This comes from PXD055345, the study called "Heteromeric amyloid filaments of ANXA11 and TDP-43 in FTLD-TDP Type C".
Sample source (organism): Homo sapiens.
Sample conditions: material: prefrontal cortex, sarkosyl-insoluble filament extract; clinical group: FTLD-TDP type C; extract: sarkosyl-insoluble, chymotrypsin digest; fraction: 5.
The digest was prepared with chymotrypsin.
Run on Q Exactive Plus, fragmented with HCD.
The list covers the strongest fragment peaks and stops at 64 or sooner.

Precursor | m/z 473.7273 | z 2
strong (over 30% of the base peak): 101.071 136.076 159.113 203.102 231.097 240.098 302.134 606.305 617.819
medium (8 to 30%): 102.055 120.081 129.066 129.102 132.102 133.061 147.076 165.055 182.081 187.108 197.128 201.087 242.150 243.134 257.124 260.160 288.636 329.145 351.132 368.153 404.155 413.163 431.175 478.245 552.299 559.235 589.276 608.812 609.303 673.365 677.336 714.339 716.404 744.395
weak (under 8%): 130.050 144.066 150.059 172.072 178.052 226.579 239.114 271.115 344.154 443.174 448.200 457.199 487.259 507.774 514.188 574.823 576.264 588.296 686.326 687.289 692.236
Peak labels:
b2 231.097
imm Q 101.071
a2 203.102
b3 302.134
y1 132.102
y2-NH3 243.134
imm E 102.055
y2-H2O 242.150
b4 431.175
b4-H2O 413.163
int AEQ 329.145
b5 559.235
y2 260.160
b6 687.289
Hits:
1. TEAEQQQL (0.99)
Mass error: -0.3 ppm
Bonds covered: 6 of 7
Neutral mass: 945.440 Da
Specificity: one end was not made by the enzyme